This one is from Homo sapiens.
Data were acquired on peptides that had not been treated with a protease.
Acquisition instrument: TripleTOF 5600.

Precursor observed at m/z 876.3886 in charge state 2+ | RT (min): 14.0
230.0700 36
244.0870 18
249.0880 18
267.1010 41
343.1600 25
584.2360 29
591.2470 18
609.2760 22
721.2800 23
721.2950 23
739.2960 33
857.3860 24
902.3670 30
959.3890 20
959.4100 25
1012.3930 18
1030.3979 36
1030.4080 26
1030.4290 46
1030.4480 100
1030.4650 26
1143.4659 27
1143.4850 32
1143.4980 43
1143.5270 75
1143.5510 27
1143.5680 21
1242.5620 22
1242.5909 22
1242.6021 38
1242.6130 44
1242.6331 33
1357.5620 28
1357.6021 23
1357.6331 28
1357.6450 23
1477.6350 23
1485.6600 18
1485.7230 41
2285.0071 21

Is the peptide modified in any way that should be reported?
Yes, this peptide has oxidation on M15.

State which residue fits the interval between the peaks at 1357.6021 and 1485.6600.
For a gap of 128.0579, the match is glutamine (Q), with residue mass 128.0586.

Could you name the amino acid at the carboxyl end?
Threonine (T).

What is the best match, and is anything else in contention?
NDEAATHYGAIVDQM[Oxidation]T 99%

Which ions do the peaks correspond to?
b(2) at 230.0700 | y(2)-H2O at 249.0880 | y(2) at 267.1010 | internal VDQ at 343.1600 | b(6)-H2O at 584.2360 | y(5)-H2O at 591.2470 | y(5) at 609.2760 | b(7)-H2O at 721.2950 | b(7) at 739.2960 | b(8) at 902.3670 | b(9) at 959.3890 | b(10)-H2O at 1012.3930 | b(10) at 1030.4290 | b(11) at 1143.4980 | b(12) at 1242.5620 | b(13) at 1357.6021 | b(14) at 1485.6600

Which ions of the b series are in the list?
b2, b7, b8, b9, b10, b11, b12, b13 and b14.